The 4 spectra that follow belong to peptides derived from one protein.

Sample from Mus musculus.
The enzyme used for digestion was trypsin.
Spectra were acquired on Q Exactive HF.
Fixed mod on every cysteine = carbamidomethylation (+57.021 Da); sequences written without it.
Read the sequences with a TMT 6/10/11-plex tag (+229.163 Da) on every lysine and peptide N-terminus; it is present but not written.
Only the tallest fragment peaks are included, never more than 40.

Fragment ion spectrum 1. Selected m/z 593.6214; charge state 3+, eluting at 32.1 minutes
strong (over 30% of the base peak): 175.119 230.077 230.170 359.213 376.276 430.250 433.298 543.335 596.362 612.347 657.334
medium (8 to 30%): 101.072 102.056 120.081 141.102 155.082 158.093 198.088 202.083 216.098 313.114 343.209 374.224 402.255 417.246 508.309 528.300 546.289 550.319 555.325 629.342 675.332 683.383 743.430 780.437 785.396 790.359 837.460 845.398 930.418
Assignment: EAINQGM(ox)DEELER [confident]
Matched peaks:
y1	175.12
y3	417.25
y4	546.29
y5	675.33
y6	790.36
b1	359.21
b2	430.25
b3	543.34
y1-NH3	158.09
y8-CH4SO	930.42
a2	402.26
Q immonium	101.07
E immonium	102.06
intact tag	230.17

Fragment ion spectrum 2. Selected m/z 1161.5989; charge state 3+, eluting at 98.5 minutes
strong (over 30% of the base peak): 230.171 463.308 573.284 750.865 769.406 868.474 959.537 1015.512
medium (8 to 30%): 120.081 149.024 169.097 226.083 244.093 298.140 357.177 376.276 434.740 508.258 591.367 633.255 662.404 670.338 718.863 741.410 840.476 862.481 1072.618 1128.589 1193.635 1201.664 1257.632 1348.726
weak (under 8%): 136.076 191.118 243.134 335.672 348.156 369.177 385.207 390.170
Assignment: DNNPVVM(ox)LENELMYGVAFELPAEAQSK [confident]
Matched peaks:
y1	376.28
y2	463.31
y3	591.37
y4	662.40
y6	862.48
y7	959.54
y8	1072.62
y9	1201.66
y10	1348.73
b3	573.28
b4	670.34
b5	769.41
b6	868.47
b7	1015.51
b8	1128.59
b9	1257.63
b9-CH4SO	1193.64
a5	741.41
a6	840.48
int. PA	169.10
int. EN-H2O	226.08
int. LE	243.13
int. EN	244.09
int. PAE	298.14
int. AFE	348.16
int. LEN	357.18
int. PAEA	369.18
int. M(ox)LE	390.17
F immonium	120.08
Y immonium	136.08
intact tag	230.17

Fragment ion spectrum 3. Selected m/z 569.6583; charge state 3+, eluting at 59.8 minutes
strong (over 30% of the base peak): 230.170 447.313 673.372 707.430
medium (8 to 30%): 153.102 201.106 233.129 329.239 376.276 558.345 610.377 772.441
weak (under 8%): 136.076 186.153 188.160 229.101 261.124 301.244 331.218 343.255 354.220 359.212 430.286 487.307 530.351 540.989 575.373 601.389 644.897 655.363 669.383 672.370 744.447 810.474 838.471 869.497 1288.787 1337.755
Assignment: VTGADVPMPYAK [confident]
Matched peaks:
y1	376.28
y2	447.31
y3	610.38
y4	707.43
y4++	354.22
y5	838.47
b1	329.24
b2	430.29
b3	487.31
b4	558.35
b5	673.37
b6	772.44
b7	869.50
b5-H2O	655.36
a1	301.24
a4	530.35
a6	744.45
int. PM-CO	201.11
int. PM	229.10
int. PY-CO	233.13
int. PY	261.12
Y immonium	136.08
intact tag	230.17

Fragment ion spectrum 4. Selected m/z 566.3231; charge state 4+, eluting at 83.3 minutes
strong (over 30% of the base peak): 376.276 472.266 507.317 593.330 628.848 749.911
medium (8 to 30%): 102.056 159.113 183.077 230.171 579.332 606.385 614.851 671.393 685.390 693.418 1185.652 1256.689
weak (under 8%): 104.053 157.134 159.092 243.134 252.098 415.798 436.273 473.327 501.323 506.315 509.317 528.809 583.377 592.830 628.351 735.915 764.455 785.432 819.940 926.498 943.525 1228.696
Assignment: TIRPMDIEAIEASVMK [confident]
Matched peaks:
y1	376.28
y2	507.32
y3	606.39
y4	693.42
y5	764.46
b6	943.53
b6++	472.27
b7++	528.81
b8	1185.65
b8++	593.33
b9	1256.69
b9++	628.85
b10++	685.39
b11++	749.91
b12++	785.43
b3-NH3	583.38
b6-NH3	926.50
b13-H2O++	819.94
a9	1228.70
int. IE	243.13
E immonium	102.06
M immonium	104.05
intact tag	230.17

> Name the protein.
Pyruvate dehydrogenase E1 component subunit beta, mitochondrial (Pdhb, Q9D051).

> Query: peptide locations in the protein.
EAINQGMDEELER (37-49), DNNPVVMLENELMYGVAFELPAEAQSK (193-219), TIRPMDIEAIEASVMK (270-285), VTGADVPMPYAK (325-336).

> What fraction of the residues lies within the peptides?
The protein has 359 residues and they cover 68 of them (19%).